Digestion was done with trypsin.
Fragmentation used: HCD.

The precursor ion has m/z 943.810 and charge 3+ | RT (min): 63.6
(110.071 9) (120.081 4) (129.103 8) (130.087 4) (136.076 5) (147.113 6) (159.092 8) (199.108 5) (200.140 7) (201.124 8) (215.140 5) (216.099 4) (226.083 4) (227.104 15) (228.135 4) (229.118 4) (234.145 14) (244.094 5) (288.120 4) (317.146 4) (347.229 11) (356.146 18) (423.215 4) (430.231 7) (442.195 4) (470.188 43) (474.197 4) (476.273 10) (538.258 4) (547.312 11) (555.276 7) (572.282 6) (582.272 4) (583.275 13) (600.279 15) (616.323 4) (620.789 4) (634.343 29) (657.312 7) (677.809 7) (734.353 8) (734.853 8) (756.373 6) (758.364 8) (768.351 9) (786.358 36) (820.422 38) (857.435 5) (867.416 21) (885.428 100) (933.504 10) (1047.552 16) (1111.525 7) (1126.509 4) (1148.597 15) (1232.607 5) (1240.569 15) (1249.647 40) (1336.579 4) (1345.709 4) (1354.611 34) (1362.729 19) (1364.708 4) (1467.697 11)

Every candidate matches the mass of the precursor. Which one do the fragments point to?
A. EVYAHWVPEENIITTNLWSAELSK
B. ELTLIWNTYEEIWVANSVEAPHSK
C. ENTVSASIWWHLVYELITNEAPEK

Best fit: A
Looking at matched b and y ions, we get 23 for A, 2 for B and 2 for C.

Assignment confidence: 99%
Fragment annotation: 110.07 is imm(H) | 129.10 is y1-18 | 130.09 is y1-17 | 136.08 is imm(Y) | 147.11 is y1 | 159.09 is imm(W) | 199.11 is int PE-28 | 200.14 is int NI-28 | 201.12 is a2 | 215.14 is int IT | 216.10 is int TN | 226.08 is int EN-18 | 227.10 is int PE | 228.14 is int NI | 229.12 is b2 | 234.15 is y2 | 244.09 is int EN | 288.12 is int SAE | 317.15 is int TTN | 347.23 is y3 | 356.15 is int PEE | 423.22 is int HWV | 430.23 is int ITTN | 470.19 is int PEEN | 474.20 is int WSAE | 476.27 is y4 | 547.31 is y5 | 572.28 is a5 | 582.27 is b5-18 | 583.28 is int PEENI | 600.28 is b5 | 620.79 is b10^2 | 634.34 is y6 | 677.81 is b11^2 | 734.35 is b12^2 | 734.85 is b12^2 M+1 | 758.36 is a6 | 768.35 is b6-18 | 786.36 is b6 | 820.42 is y7 | 857.44 is a7 | 867.42 is b7-18 | 885.43 is b7 | 933.50 is y8 | 1047.55 is y9 | 1111.53 is b9 | 1148.60 is y10 | 1240.57 is b10 | 1249.65 is y11 | 1345.71 is y12-17 | 1354.61 is b11 | 1362.73 is y12 | 1467.70 is b12